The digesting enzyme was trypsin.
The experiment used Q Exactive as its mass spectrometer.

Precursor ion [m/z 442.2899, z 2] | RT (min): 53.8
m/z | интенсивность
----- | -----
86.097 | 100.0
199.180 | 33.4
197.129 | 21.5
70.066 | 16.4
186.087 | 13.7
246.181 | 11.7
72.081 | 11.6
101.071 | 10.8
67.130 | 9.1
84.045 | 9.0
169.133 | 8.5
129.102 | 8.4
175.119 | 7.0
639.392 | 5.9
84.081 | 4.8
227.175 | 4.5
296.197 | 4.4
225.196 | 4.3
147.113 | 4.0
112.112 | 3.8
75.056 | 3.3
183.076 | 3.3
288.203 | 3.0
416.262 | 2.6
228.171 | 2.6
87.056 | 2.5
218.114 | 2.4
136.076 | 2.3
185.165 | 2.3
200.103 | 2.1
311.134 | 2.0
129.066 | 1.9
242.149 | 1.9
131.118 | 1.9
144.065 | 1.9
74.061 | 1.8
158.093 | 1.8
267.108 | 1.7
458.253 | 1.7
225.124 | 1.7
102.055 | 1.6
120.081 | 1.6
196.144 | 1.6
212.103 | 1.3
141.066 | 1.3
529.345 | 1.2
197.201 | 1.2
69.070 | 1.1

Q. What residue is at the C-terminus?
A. Arginine [R].

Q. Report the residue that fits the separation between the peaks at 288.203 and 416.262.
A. Taking the difference yields 128.059, in agreement with glutamine (Q), residue mass 128.059.

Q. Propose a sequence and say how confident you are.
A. LLQLQIR
Probability correct: 0.95
Could also be: -

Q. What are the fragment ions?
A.
84.045: immonium Q-17
86.097: immonium L/I
101.071: immonium Q
158.093: y1-17
175.119: y1
199.180: a2
227.175: b2
242.149: int LQ
288.203: y2
416.262: y3
529.345: y4

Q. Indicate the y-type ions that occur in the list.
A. y1, y2, y3 and y4.